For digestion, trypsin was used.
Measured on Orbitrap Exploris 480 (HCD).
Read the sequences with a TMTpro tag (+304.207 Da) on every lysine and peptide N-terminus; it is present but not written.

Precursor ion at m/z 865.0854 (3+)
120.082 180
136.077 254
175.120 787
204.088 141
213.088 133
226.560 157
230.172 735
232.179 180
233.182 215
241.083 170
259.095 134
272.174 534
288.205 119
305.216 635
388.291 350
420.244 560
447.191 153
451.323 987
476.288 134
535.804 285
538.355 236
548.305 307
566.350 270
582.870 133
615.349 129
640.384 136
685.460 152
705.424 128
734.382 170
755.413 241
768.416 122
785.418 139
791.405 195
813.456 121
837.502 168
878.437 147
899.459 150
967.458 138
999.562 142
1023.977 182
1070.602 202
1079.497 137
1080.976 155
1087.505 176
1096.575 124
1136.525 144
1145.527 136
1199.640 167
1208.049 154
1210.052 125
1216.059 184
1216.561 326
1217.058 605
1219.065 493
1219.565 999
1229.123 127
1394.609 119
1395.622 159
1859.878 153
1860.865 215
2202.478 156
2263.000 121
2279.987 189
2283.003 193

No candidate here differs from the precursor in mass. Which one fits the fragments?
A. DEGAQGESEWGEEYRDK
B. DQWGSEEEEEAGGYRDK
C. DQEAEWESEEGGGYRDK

DQWGSEEEEEAGGYRDK, labeled B.

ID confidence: 99%
Peak labels: 136.077 -> Y immonium, 305.216 -> tag ion, 420.244 -> b1, 451.323 -> y1, 535.804 -> y7++, 548.305 -> b2, 566.350 -> y2, 705.424 -> y3-NH3, 734.382 -> b3, 791.405 -> b4, 878.437 -> b5, 999.562 -> y6, 1070.602 -> y7, 1087.505 -> y16++, 1136.525 -> b7, 1199.640 -> y8, 1394.609 -> b9, 1395.622 -> b9 isotope, 1859.878 -> y14